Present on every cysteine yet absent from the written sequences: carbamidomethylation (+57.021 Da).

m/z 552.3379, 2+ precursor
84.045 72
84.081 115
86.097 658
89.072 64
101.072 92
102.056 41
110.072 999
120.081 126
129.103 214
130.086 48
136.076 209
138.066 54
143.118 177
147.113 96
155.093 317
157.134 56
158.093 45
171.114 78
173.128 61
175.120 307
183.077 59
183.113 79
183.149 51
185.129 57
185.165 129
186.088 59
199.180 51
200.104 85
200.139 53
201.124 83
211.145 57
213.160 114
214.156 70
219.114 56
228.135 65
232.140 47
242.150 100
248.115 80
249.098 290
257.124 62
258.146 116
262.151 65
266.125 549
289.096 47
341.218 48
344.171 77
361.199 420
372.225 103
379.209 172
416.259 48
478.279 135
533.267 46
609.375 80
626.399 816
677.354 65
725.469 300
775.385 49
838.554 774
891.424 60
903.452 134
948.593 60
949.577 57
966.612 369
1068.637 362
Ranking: {"HQLVPILQR": "99%"}
Mods: none; Formula: C50H86N16O12; Theoretical neutral mass: 1102.6611 Da; Share of listed intensity explained: 66%; Bonds covered: 6 of 8; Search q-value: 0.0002; Source protein: Importin N-terminal domain-containing protein (SMACR_05388, A0A8S8ZIZ8); Organism: Sordaria macrospora; Residues the ladder does not order: P5-I6, L7-Q8
What each peak is: 110.072 H immonium; 626.399 y(5); 838.554 y(7); 86.097 L/I immonium; 266.125 b(2); 361.199 b(3)-H2O; 966.612 y(8); 175.120 y(1); 725.469 y(6); 249.098 b(2)-NH3; 379.209 b(3); 478.279 b(4); 185.165 int(LV-CO); 213.160 int(LV); 242.150 int(QL); 101.072 Q immonium; 609.375 y(5)-NH3; 248.115 b(2)-H2O; 84.045 Q-NH3 immonium; 214.156 int(QL-CO); 949.577 y(8)-NH3; 211.145 int(PI); 183.149 int(PI-CO); 341.218 int(QLV); 416.259 y(3); 158.093 y(1)-NH3

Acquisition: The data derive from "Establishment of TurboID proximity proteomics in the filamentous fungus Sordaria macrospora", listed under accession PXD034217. The sample was obtained from Sordaria macrospora. Sample conditions: material: mycelium; medium: Sordaria Westergaard's medium with 50 nM biotin and 40 mg/L arginine; time: 4 days growth; treatment: biotin boost 10 µM, 30 min; extract: biotin affinity purification (Strep-Tactin). Protein cleavage by trypsin. Data were collected on Q Exactive HF. Peaks come from MaxQuant's processed lists, in which most multiply charged fragments are given as 1+.